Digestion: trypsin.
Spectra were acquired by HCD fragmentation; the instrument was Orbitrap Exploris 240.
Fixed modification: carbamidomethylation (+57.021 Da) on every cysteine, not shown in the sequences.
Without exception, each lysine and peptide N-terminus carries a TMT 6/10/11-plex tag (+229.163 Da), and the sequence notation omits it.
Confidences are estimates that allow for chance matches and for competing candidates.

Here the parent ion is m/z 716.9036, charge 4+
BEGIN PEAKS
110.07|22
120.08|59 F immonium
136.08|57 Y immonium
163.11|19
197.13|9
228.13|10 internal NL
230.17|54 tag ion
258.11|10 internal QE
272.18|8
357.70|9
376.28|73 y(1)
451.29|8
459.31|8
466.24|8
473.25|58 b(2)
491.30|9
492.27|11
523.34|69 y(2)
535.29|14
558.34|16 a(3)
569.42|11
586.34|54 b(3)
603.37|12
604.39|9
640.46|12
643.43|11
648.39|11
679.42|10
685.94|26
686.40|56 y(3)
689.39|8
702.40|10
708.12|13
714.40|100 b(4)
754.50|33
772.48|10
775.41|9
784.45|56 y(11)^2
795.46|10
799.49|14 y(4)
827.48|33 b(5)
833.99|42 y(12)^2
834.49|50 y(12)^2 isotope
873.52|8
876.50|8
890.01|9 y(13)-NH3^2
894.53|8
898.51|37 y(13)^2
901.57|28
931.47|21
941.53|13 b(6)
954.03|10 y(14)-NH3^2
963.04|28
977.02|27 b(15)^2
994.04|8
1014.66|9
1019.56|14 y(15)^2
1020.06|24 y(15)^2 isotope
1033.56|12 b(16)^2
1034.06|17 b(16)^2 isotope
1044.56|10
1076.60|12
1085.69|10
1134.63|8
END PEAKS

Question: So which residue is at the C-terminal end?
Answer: K, that is, lysine.

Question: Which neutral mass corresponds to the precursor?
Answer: Neutral mass: 2863.585 Da; formula: (m/z − 1.00728) × 4.

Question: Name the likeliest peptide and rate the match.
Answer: ENLQLNQEVGAIREELLYFK
ID confidence: 99%